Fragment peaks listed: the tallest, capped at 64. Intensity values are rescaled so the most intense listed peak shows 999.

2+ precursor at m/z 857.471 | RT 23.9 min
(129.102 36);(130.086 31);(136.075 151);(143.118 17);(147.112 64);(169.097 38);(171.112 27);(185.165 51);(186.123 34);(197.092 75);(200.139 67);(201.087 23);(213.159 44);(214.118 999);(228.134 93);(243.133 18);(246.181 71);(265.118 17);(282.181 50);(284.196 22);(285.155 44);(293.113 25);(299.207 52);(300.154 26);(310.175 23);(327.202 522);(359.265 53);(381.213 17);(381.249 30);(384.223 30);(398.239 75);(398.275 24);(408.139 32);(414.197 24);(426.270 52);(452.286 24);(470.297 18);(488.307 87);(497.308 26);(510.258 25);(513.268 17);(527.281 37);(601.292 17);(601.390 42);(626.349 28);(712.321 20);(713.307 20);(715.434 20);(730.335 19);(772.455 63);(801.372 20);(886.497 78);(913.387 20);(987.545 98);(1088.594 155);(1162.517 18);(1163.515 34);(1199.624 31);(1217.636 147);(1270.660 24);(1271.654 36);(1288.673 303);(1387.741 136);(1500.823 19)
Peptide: VNIVAETTNGNIEIVK
Confidence in the match: firm
Calculated monoisotopic mass: 1712.9309 Da; Explained intensity: 85%; Bonds covered: 14 of 15; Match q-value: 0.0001; Protein match: YvlB/LiaX N-terminal domain-containing protein (Cthe_2130, A3DHA6); Residues: 415-430; Organism: Acetivibrio thermocellus; Observed mass: 1712.927 Da; Order not shown by the fragments: V1-N2
Assigned peaks: b2 at 214.118, b3 at 327.202, y12 at 1288.673, y10 at 1088.594, y11 at 1217.636, y13 at 1387.741, y9 at 987.545, int. NI at 228.134, y4 at 488.307, y8 at 886.497, int. NIVA at 398.239, b2-NH3 at 197.092, y2 at 246.181, int. NI-CO at 200.139, y1 at 147.112, y7 at 772.455, y3 at 359.265, a3 at 299.207, b4 at 426.270, int. IV-CO at 185.165, int. GNI at 285.155, int. IV at 213.159, y5 at 601.390, y1-H2O at 129.102, y12-NH3 at 1271.654, a2 at 186.123, y11-H2O at 1199.624, y1-NH3 at 130.086, b6 at 626.349, int. VA at 171.112, int. VAE at 300.154, b5 at 497.308, int. GNIE at 414.197, a4 at 398.275, y12-H2O at 1270.660, int. AE at 201.087, b3-NH3 at 310.175, int. IVA at 284.196, y6 at 715.434, y14 at 1500.823, y4-H2O at 470.297, int. IE at 243.133, int. VA-CO at 143.118

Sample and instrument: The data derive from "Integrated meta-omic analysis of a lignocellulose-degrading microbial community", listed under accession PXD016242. Recorded for this sample: organism: SEM1b microbial consortium (Ruminiclostridium thermocellum, Coprothermobacter proteolyticus, Methanothermobacter thermautotrophicus and others); material: cells from culture; medium: spruce cellulose medium; time: 18 h. Enzymatic digestion was performed using trypsin. These are HCD spectra acquired on Q Exactive.